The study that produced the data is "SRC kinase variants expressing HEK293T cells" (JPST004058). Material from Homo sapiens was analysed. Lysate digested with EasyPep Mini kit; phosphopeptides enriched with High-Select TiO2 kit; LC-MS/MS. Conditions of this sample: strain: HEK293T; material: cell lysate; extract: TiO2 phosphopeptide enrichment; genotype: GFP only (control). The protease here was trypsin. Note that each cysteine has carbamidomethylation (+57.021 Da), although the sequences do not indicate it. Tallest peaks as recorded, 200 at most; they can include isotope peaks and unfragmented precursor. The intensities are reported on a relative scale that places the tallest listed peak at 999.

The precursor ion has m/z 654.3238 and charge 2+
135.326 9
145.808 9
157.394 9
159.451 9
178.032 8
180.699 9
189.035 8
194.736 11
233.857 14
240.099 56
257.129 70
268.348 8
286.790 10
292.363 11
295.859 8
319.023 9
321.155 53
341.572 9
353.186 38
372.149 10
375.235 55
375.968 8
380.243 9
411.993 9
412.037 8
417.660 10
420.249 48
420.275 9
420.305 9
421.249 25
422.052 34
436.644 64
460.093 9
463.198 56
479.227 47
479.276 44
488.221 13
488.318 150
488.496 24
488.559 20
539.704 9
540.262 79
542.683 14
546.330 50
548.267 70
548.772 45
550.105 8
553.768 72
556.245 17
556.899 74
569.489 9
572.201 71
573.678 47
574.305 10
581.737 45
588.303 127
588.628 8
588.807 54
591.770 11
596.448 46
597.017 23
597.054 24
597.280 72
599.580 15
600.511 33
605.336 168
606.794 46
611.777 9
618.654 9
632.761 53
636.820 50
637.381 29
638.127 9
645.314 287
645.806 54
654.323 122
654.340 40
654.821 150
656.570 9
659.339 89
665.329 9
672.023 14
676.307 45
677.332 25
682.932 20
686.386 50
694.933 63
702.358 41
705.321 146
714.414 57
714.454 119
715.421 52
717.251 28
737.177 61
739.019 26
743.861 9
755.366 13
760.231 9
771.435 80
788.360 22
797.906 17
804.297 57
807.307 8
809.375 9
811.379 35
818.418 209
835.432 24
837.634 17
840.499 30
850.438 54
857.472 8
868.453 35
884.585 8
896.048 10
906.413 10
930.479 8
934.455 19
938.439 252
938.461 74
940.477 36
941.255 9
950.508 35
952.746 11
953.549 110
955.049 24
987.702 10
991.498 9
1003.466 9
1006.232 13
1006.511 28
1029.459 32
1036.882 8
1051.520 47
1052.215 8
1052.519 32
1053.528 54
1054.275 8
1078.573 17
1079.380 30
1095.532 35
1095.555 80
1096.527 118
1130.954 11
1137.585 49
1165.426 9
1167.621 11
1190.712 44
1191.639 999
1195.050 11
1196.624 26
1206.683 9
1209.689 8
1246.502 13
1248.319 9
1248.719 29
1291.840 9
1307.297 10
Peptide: QQIS[Phospho]GPELLSR (0.99)
PTMs: phosphorylation on S4
Precursor mass error: +3.7 ppm
Explained intensity: 25%
Backbone bonds with an ion: 6 of 10
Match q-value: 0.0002
Species: Homo sapiens
Fragment annotation: y(3) = 375.235, y(4) = 488.318, y(6) = 714.414, y(7) = 771.435, y(8) = 938.439, y(9) = 1051.520, y(9)-H3PO4 = 953.549, b(2)-NH3 = 240.099, b(8)-H3PO4 = 835.432, b(9)-NH3 = 1029.459, precursor-H3PO4++ = 605.336, precursor-H2O++ = 645.314, precursor-NH3++ = 645.806, precursor++ = 654.323, precursor++ isotope = 654.821, y(6) isotope = 715.421, y(9) isotope = 1052.519